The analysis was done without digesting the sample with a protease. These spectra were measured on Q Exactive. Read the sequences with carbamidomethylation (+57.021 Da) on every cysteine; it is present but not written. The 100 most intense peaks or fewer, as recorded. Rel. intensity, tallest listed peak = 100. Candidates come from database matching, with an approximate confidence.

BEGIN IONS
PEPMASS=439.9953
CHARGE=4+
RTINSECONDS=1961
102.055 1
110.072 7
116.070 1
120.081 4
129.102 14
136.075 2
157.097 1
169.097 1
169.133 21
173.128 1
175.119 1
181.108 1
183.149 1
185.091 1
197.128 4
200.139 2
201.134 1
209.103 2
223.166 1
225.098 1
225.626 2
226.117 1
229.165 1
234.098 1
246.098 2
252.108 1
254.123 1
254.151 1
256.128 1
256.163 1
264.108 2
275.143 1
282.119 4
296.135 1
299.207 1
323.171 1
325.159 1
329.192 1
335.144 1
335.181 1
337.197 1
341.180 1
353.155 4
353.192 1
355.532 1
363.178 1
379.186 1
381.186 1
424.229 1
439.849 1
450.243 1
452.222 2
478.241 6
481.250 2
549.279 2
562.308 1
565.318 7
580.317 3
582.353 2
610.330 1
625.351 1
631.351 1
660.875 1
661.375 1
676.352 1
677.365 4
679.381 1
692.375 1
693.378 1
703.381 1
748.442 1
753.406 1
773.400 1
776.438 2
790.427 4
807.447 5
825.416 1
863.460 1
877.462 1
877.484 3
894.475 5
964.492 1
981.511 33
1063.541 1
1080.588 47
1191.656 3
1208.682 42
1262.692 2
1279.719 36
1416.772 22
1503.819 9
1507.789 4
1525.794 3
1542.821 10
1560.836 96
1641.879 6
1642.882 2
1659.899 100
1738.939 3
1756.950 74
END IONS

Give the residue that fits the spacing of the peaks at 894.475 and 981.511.
They sit 87.036 apart, and that matches serine (S) (residue mass 87.032).

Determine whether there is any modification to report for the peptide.
None to report.

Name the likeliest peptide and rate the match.
- PVGSHAKVSSPQPRGPR (0.99)

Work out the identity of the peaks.
175.12: y1
329.19: y3
582.35: y5
807.45: y7
894.48: y8
981.51: y9
1080.59: y10
1208.68: y11
1279.72: y12
1416.77: y13
1503.82: y14
1560.84: y15
1659.90: y16
197.13: b2
254.15: b3
341.18: b4
478.24: b5
549.28: b6
275.14: b6 2+
677.37: b7
776.44: b8
863.46: b9
565.32: y5-NH3
790.43: y7-NH3
877.46: y8-NH3
964.49: y9-NH3
1063.54: y10-NH3
1191.66: y11-NH3
1262.69: y12-NH3
631.35: y12-H2O 2+
1542.82: y15-H2O
1641.88: y16-H2O
323.17: b4-H2O
169.13: a2
450.24: a5
748.44: a8
1756.95: precursor
129.10: int(VG-CO)
157.10: int(VG)
181.11: int(HA-CO)
185.09: int(SP)
200.14: int(AK)
209.10: int(HA)
225.10: int(SH)
226.12: int(PQ)
264.11: int(GSH-H2O)
282.12: int(GSH)
296.14: int(SHA)
299.21: int(AKV)
337.20: int(HAK)
353.16: int(GSHA)
381.19: int(VGSH)
424.23: int(SHAK)
110.07: immonium H
1642.88: y16-H2O iso1

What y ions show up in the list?
y1, y3, y5, y7, y8, y9, y10, y11, y12, y13, y14, y15 and y16.